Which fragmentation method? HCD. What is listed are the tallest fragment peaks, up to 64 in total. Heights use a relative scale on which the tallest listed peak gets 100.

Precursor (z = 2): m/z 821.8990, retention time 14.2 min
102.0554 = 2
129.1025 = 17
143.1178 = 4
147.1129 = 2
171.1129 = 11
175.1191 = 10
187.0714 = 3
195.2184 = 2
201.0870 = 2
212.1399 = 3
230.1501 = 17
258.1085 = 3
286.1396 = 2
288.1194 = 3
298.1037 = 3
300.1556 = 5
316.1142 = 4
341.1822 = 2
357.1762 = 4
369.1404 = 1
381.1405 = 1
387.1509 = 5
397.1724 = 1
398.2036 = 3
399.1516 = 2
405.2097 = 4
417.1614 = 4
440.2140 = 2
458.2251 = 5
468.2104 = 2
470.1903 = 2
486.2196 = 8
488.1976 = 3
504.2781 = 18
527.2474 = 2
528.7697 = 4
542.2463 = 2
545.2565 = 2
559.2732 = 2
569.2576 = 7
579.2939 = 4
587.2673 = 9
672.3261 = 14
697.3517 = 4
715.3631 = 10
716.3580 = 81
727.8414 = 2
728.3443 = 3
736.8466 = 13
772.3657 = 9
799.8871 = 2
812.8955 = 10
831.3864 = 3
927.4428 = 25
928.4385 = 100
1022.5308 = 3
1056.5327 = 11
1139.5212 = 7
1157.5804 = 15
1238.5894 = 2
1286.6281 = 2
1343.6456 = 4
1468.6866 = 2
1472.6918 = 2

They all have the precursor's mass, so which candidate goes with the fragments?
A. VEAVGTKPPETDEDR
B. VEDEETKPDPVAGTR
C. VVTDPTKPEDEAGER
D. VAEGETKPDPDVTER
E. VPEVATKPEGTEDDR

D, sequence VAEGETKPDPDVTER.

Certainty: confident
Peak identities:
102.0554  imm E
143.1178  a2
171.1129  b2
175.1191  y1
187.0714  internal-EG
201.0870  internal-AE
212.1399  internal-TK-H2O
230.1501  internal-TK
258.1085  internal-AEG
288.1194  internal-GET
298.1037  internal-EGE-H2O
300.1556  b3
316.1142  internal-EGE
341.1822  internal-KPD
357.1762  b4
387.1509  internal-AEGE
405.2097  y3
417.1614  internal-EGET
458.2251  a5
468.2104  b5-H2O
486.2196  b5
504.2781  y4
528.7697  y9^2
542.2463  internal-PDVTE
559.2732  a6
569.2576  b6-H2O
579.2939  y10^2
587.2673  b6
672.3261  y12^2
697.3517  b7-H2O
715.3631  b7
716.3580  y6
727.8414  y13-H2O^2
728.3443  y13-H2O^2 isotope
736.8466  y13^2
772.3657  y14^2
812.8955  precursor-H2O^2
831.3864  y7
927.4428  b9
928.4385  y8
1056.5327  y9
1139.5212  b11
1157.5804  y10
1238.5894  b12
1286.6281  y11
1343.6456  y12
1468.6866  b14
1472.6918  y13